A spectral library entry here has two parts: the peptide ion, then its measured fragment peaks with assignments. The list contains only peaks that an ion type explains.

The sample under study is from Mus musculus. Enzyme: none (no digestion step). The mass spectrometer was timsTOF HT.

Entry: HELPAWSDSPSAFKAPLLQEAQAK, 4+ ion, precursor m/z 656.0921
548.285   100 b5
380.192   47 b3
799.948   44 y15(2+)
751.923   25 y14(2+)+i
997.565   23 y9
734.362   23 b6
362.183   23 b3-H2O
602.329   21 int(PSAFKA)
533.632   20 y15(3+)
546.289   19 y5
417.245   18 y4
674.349   18 y6
936.424   15 b8
751.423   14 y14(2+)
944.491   12 y18(2+)
367.683   12 b6(2+)
499.283   12 y9(2+)
267.107   9 b2
672.386   8 y12(2+)
900.974   8 y17(2+)
1068.596   8 y10
403.195   7 int(PSAF)
How sure: 99%

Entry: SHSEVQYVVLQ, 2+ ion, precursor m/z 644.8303
668.304   100 b6
540.245   61 b5
931.432   60 b8+i
1029.492   60 b9
930.432   57 b8
260.159   21 y2
831.357   21 b7
243.130   17 y2-NH3
650.286   17 b6-H2O
How sure: 99%